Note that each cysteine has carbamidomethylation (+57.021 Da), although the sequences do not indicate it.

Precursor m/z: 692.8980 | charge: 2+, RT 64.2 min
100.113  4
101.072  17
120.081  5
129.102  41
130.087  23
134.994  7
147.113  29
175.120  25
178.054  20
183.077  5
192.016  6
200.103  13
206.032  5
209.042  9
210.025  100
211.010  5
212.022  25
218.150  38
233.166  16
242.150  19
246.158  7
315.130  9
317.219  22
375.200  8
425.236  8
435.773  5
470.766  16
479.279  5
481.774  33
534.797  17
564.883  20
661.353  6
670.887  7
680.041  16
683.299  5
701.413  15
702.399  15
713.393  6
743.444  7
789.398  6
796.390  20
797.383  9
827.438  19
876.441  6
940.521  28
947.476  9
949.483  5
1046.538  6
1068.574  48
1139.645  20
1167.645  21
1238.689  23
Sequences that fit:
1. TERVQVGGLQVAK | 99%
Molecular formula: C59H105N19O19
Share of listed intensity explained: 40%
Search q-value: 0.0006
Measured neutral mass: 1383.781 Da
Order taken from the database: T1-V6
Fragment matches:
y1: 147.113
y2: 218.150
y3: 317.219
b6: 713.393
b8: 827.438
b9: 940.521
b9++: 470.766
b10: 1068.574
b10++: 534.797
b11: 1167.645
b12: 1238.689
y1-H2O: 129.102
y1-NH3: 130.087
imm. Q: 101.072

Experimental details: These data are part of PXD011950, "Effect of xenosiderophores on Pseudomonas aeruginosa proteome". Species of origin: Pseudomonas aeruginosa PAO1. The study asks how Pseudomonas aeruginosa changes its proteome when it senses siderophores made by other microbes (xenosiderophores). PAO1 was grown under iron starvation with or without different xenosiderophores, and cell lysates were analysed by shotgun proteomics in biological triplicates. Recorded for this sample: strain: PAO1; material: cell lysate; medium: iron-starvation medium. Digestion of the proteins employed trypsin. Note that the instrument was Q Exactive.